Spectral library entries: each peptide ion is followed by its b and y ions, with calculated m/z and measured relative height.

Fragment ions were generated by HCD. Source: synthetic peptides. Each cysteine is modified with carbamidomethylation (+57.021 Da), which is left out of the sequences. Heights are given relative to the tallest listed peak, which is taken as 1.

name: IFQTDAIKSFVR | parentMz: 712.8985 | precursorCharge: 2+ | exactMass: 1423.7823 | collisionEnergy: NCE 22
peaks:
m/z = 175.119 relInt = 0.14 ann = y1+
m/z = 261.160 relInt = 0.23 ann = b2+
m/z = 274.187 relInt = 0.03 ann = y2+
m/z = 389.218 relInt = 0.24 ann = b3+
m/z = 421.256 relInt = 0.07 ann = y3+
m/z = 490.266 relInt = 0.07 ann = b4+
m/z = 508.288 relInt = 0.30 ann = y4+
m/z = 518.793 relInt = 0.12 ann = y9++
m/z = 582.822 relInt = 1.00 ann = y10++
m/z = 605.293 relInt = 0.15 ann = b5+
m/z = 636.383 relInt = 0.32 ann = y5+
m/z = 656.356 relInt = 0.77 ann = y11++
m/z = 676.330 relInt = 0.15 ann = b6+
m/z = 749.467 relInt = 0.18 ann = y6+
m/z = 789.414 relInt = 0.15 ann = b7+
m/z = 820.504 relInt = 0.22 ann = y7+
m/z = 917.509 relInt = 0.03 ann = b8+
m/z = 935.531 relInt = 0.20 ann = y8+
m/z = 1004.541 relInt = 0.03 ann = b9+
m/z = 1036.579 relInt = 0.38 ann = y9+
m/z = 1164.637 relInt = 0.26 ann = y10+
m/z = 1250.678 relInt = 0.08 ann = b11+
//

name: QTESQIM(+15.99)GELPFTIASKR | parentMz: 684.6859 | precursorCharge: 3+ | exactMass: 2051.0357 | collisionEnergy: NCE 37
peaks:
m/z = 175.119 relInt = 0.12 ann = y1+
m/z = 230.114 relInt = 0.07 ann = b2+
m/z = 359.156 relInt = 0.02 ann = b3+
m/z = 390.246 relInt = 0.06 ann = y3+
m/z = 446.188 relInt = 0.06 ann = b4+
m/z = 460.272 relInt = 0.16 ann = y8++
m/z = 461.283 relInt = 0.18 ann = y4+
m/z = 516.814 relInt = 0.02 ann = y9++
m/z = 574.247 relInt = 0.03 ann = b5+
m/z = 574.367 relInt = 0.15 ann = y5+
m/z = 675.415 relInt = 0.30 ann = y6+
m/z = 687.331 relInt = 0.02 ann = b6+
m/z = 822.483 relInt = 0.21 ann = y7+
m/z = 919.536 relInt = 1.00 ann = y8+
m/z = 1020.430 relInt = 0.01 ann = b9+
m/z = 1032.620 relInt = 0.15 ann = y9+
m/z = 1218.684 relInt = 0.12 ann = y11+
//

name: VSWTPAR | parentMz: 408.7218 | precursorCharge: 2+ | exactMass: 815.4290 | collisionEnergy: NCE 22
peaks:
m/z = 175.119 relInt = 0.02 ann = y1+
m/z = 187.108 relInt = 0.39 ann = b2+
m/z = 315.672 relInt = 0.24 ann = y5++
m/z = 343.209 relInt = 0.44 ann = y3+
m/z = 359.188 relInt = 0.05 ann = y6++
m/z = 373.187 relInt = 0.02 ann = b3+
m/z = 444.257 relInt = 0.46 ann = y4+
m/z = 474.235 relInt = 0.04 ann = b4+
m/z = 630.336 relInt = 1.00 ann = y5+
m/z = 717.368 relInt = 0.63 ann = y6+
//

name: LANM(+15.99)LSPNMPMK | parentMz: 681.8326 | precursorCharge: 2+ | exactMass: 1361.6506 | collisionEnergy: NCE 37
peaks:
m/z = 147.113 relInt = 0.19 ann = y1+
m/z = 185.128 relInt = 0.18 ann = b2+
m/z = 278.153 relInt = 0.13 ann = y2+
m/z = 299.171 relInt = 0.25 ann = b3+
m/z = 359.175 relInt = 0.02 ann = y6++
m/z = 375.206 relInt = 1.00 ann = y3+
m/z = 446.207 relInt = 0.11 ann = b4+
m/z = 506.247 relInt = 0.21 ann = y4+
m/z = 620.289 relInt = 0.06 ann = y5+
m/z = 717.342 relInt = 0.62 ann = y6+
m/z = 804.374 relInt = 0.57 ann = y7+
m/z = 917.458 relInt = 0.27 ann = y8+
m/z = 1064.494 relInt = 0.02 ann = y9+
m/z = 1178.537 relInt = 0.05 ann = y10+
//